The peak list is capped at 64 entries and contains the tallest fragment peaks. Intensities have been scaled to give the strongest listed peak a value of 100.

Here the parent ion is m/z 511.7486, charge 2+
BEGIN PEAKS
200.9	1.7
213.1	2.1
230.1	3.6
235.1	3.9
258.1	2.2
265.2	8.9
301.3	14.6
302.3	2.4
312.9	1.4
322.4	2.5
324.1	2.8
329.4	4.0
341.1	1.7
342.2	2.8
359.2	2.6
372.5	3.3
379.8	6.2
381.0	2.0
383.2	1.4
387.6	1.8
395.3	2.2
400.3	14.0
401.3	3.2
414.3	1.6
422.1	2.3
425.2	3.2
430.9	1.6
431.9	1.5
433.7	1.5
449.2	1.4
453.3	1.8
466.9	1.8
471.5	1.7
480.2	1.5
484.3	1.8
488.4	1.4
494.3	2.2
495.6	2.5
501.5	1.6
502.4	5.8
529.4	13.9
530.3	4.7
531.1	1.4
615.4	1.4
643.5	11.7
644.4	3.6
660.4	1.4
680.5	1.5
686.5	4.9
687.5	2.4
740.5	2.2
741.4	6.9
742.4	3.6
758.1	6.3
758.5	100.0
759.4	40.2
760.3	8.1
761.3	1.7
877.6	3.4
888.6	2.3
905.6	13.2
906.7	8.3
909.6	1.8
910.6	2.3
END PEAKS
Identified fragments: y2 +FV 265.2, y4 +ND 494.3, b3 +RTA 329.4, b4 +A 400.3, b5 +E 529.4, b6 +N 643.5, b7 +D 758.5, b8 +F 905.6, b7-H2O 740.5, b7-NH3 741.4, b8-NH3 888.6, a3 301.3, b4 isotope 401.3, b5 isotope 530.3, b6 isotope 644.4, b7-NH3 isotope 742.4, b7 isotope 759.4, b8 isotope 906.7
Leading candidate: RTAAENDFV (secure, 99%)
Chemical formula: C43H67N13O16
Calculated mass: 1021.4829 Da
Precursor error: -0.2 ppm
Protein match: Keratin, type II cytoskeletal 2 epidermal (KRT2, P35908)
Protein's organism: Homo sapiens
Precursor neutral mass: 1021.483 Da
Cleavage: one end was not made by the enzyme
Residues whose order the peaks leave open: R1-A3

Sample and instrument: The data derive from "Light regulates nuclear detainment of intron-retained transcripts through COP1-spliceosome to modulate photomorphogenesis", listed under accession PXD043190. The material is from Arabidopsis thaliana. Experimental condition: genotype: DCS4 overexpression (Flag tag); treatment: immunoprecipitation bait DCS4 (Flag tag). The digest was prepared with trypsin. Fragmentation: HCD; instrument: Orbitrap Fusion. Fragment masses are of low resolution, good to about 0.5 m/z.